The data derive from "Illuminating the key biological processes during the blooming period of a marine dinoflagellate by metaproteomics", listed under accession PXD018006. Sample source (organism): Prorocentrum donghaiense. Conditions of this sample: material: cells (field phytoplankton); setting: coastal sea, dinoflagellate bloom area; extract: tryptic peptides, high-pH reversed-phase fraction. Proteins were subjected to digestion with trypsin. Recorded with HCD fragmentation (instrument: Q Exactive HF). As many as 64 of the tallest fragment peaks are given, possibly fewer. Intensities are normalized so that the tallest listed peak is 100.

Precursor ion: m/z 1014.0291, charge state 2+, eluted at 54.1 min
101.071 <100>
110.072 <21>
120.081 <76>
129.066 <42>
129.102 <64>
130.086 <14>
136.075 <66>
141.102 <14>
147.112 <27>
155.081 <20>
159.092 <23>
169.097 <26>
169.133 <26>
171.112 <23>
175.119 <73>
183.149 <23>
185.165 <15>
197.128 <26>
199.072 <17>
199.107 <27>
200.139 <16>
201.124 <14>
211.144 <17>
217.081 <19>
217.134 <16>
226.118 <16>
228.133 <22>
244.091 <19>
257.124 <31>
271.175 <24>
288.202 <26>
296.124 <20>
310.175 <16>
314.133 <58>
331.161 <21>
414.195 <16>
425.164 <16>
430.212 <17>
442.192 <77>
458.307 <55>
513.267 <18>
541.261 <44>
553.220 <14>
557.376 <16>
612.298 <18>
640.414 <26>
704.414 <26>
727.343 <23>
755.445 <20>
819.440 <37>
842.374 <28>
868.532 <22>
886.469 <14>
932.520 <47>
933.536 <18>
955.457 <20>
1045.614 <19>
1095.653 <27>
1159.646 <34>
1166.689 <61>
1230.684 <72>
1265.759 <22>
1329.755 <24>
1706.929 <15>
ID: GAQPTDQVANLLDM[+15.9949]VGLIR
Certainty: 0.99
Mods: oxidation on M14
Formula: C86H147N25O29S
Calculated mass: 2026.0517 Da
Error: -4.0 ppm
Bonds covered: 13 of 18
What each peak is: a2 (101.071), QPTD internal (442.192), y1 (175.119), y11 (1230.684), y11-CH4SO (1166.689), PTD internal (314.133), y4 (458.307), y8 (932.520), PTDQV internal (541.261), b2 (129.066), y7 (819.440), y10 (1159.646), b3 (257.124), y10-CH4SO (1095.653), y2 (288.202), y6 (704.414), y6-CH4SO (640.414), y2-NH3 (271.175), y12 (1329.755), y12-CH4SO (1265.759), PTD-H2O internal (296.124), y9 (1045.614), PTDQVA internal (612.298), y5 (557.376), DQVA internal (414.195), b6-NH3 (553.220)